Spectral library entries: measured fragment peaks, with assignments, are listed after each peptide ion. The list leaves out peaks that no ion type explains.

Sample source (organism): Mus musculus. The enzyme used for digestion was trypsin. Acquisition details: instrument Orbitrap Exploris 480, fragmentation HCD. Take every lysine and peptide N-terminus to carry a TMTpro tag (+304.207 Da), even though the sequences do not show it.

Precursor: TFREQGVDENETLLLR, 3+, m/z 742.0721
(120.08,14.68%) = imm. F
(158.09,12.48%) = y1-NH3
(175.12,100.00%) = y1
(271.18,21.14%) = y2-NH3
(288.21,12.11%) = y2
(401.29,11.85%) = y3
(406.26,14.51%) = b1
(514.38,10.53%) = y4
(615.42,35.73%) = y5
(619.33,34.88%) = b8++
(619.83,34.91%) = b8++ M+1
(692.41,19.23%) = b3-NH3
(736.40,10.58%) = p-NH3+++
(744.46,10.89%) = y6
(805.40,14.20%) = b11++
(846.92,14.22%) = b12-H2O++
(855.92,26.70%) = b12++
(856.42,37.26%) = b12++ M+1
(858.51,30.31%) = y7
(987.55,56.01%) = y8
(1102.58,27.40%) = y9
(1258.67,17.90%) = y11
(1259.67,20.62%) = y11 M+1
(1369.71,11.65%) = y12-NH3
Probability: 99%

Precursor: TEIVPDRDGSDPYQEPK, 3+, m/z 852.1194
(305.22,14.06%) = intact tag
(406.27,8.63%) = b1
(451.32,15.44%) = y1
(535.31,17.58%) = b2
(548.38,100.00%) = y2
(615.84,46.30%) = b8++
(648.39,22.27%) = b3
(659.41,11.86%) = y3-H2O
(677.42,11.24%) = y3
(745.38,80.93%) = b11++
(747.46,39.90%) = b4
(805.48,7.00%) = y4
(939.47,8.46%) = b14++
(959.55,12.41%) = b6
(1065.60,53.86%) = y6
(1230.68,16.42%) = b8
(1324.68,18.90%) = y9
(1489.76,18.93%) = b11
Probability: 99%